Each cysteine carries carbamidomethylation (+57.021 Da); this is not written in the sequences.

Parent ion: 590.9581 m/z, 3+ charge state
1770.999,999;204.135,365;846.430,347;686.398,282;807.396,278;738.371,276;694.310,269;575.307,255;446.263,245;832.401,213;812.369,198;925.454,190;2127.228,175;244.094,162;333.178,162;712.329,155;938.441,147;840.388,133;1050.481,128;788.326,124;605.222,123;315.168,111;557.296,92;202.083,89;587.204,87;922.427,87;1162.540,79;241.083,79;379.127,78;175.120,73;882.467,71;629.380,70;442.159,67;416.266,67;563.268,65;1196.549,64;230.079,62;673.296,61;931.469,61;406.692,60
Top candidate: GRPAGGN[+0.9840]GSGLCGGGVLGAR, probability 80%
Fragment assignments: y1+ at 175.120 | y4+ at 416.266 | y7+ at 629.380 | y8+ at 686.398 | y9+ at 846.430 | b10+ at 812.369 | b10++ at 406.692 | b11+ at 925.454

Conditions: Organism of origin: Homo sapiens. Proteins were subjected to digestion with trypsin. Note that the instrument was Orbitrap Exploris 480. These are deconvoluted peaks, so an ion of higher charge, the precursor included, can appear at its 1+ m/z.